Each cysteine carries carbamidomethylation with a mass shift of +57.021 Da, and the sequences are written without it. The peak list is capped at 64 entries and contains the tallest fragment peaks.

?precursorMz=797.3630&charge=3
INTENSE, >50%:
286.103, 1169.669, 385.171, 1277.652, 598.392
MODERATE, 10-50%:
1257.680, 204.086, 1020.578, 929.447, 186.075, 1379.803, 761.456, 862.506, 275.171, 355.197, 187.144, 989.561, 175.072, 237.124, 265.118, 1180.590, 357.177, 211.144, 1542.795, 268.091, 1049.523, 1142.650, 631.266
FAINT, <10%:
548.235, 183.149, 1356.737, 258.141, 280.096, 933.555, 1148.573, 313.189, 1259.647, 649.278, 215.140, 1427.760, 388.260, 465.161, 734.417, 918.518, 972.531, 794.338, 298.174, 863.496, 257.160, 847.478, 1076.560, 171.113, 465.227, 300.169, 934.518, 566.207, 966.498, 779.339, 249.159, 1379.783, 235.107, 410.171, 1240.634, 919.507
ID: [Formyl]-EQVYTYADDPCSATYPLIQK (90%)
PTMs: formylation on the N-terminus
Elemental formula: C106H156N24O37S
Calculated monoisotopic mass: 2389.0784 Da
Precursor mass error: -4.7 ppm
Measured neutral mass: 2389.067 Da
Stretches of unproven order: E1-Q2, Y6-D9, S12-A13, P16-L17, Q19-K20
Explained peaks: [(275.171, "y2+ +QK"), (388.260, "y3+ +I"), (598.392, "y5+ +PL"), (761.456, "y6+ +Y"), (862.506, "y7+ +T"), (1020.578, "y9+ +SA"), (1180.590, "y10+ +C"), (1277.652, "y11+ +P"), (286.103, "b2+ +[Formyl]-EQ"), (385.171, "b3+ +V"), (548.235, "b4+ +Y"), (649.278, "b5+ +T"), (257.160, "y2-H2O+"), (258.141, "y2-NH3+"), (1259.647, "y11-H2O+"), (268.091, "b2-H2O+"), (631.266, "b5-H2O+"), (794.338, "b6-H2O+"), (357.177, "a3+"), (183.149, "PL-CO internal"), (211.144, "PL internal"), (235.107, "YA internal"), (237.124, "YT-CO internal"), (265.118, "YT internal"), (465.161, "YADD internal")]

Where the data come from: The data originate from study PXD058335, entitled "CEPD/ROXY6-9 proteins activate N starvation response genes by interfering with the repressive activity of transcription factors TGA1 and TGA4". Organism: Arabidopsis thaliana. Sample conditions: strain: Col-0; material: root; treatment: biotin 150 µM, 1 h; extract: streptavidin pull-down of biotinylated proteins. Protein digestion was performed with trypsin. The instrument was Q Exactive HF. Fragment peaks have been charge-reduced to 1+ wherever their charge could be determined.